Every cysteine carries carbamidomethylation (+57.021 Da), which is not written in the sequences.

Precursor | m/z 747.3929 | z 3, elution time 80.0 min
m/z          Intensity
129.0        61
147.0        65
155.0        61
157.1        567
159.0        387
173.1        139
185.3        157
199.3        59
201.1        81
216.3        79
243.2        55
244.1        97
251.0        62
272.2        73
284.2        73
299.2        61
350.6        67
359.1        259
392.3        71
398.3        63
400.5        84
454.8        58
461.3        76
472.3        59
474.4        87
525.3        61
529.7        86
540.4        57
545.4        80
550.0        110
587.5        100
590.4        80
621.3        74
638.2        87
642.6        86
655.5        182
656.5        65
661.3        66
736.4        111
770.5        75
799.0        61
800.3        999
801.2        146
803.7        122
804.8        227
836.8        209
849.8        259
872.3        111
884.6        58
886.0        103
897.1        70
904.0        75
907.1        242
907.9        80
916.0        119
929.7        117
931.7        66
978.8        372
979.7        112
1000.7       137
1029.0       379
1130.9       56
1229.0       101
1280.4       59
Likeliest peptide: ALGWDVPAMAHIPLIHGADGAK (0.90)
Modifications: none; Theoretical neutral mass: 2239.1572 Da; Cleavages seen: 8 of 21; From protein: Glutamate--tRNA ligase 1 (gltX1, A9W910); Residues: 219-240; Organism: Methylorubrum extorquens; Measured neutral mass: 2239.157 Da; Residues the ladder does not order: A1-L2, G3-W4, P7-A10, H11-I12, P13-I15, H16-G17, A18-K22
Assignments: y16++ 800.3, a2 157.1, imm W 159.0, y20++ 1029.0, y10 978.8, y17++ 849.8, y18++ 907.1, y7 655.5, b2 185.3, y10 iso1 979.7, y12 1229.0, b6 642.6, a4 400.5, y5 461.3, y7 iso1 656.5

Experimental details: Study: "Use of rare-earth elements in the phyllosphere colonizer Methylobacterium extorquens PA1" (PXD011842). The sample was sourced from Methylorubrum extorquens PA1. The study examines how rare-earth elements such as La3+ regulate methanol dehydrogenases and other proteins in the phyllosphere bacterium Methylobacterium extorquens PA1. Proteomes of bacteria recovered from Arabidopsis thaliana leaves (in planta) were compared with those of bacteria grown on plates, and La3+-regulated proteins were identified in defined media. Enzymatic digestion was performed using trypsin. MS2 spectra: HCD, acquired on Orbitrap Fusion. Low-resolution MS/MS; allow 0.5 m/z on fragment masses.